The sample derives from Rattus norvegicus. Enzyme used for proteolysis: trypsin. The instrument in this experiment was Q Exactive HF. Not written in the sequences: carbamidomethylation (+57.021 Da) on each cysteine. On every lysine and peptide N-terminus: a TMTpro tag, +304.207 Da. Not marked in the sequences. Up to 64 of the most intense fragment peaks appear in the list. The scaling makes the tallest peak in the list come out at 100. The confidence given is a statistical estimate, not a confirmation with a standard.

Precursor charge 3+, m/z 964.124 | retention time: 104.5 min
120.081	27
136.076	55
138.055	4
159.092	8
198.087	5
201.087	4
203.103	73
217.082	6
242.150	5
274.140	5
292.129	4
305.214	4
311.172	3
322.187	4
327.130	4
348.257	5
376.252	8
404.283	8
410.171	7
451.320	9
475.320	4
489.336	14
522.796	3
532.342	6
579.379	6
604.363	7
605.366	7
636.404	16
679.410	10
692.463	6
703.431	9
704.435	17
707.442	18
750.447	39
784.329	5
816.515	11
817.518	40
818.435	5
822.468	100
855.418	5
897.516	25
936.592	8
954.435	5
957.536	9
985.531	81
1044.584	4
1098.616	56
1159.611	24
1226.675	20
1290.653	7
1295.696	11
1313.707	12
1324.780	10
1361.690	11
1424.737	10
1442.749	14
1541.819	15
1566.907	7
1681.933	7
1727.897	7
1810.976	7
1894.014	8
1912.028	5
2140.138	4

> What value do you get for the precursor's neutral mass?
2889.350 Da, from (m/z − 1.00728) × 3.

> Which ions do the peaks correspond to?
120.081 immonium F, 136.076 immonium Y, 159.092 immonium W, 201.087 internal-AE, 203.103 y2, 217.082 internal-SE, 242.150 internal-LQ, 274.140 y3, 305.214 whole tag, 348.257 a1, 376.252 b1, 489.336 b2, 636.404 b3, 707.442 b4, 822.468 b5, 957.536 a6, 985.531 b6, 1098.616 b7, 1226.675 b8, 1295.696 b9-H2O, 1313.707 b9, 1424.737 b10-H2O, 1442.749 b10, 1541.819 b11, 1727.897 b12

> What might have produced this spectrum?
1) ALFADYLQSEVWDSEEGAEATAPS [99%]

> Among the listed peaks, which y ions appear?
y2 and y3.

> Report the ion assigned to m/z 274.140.
The peak at m/z 274.140 is y3: the last 3 residues (APS), charge 1+.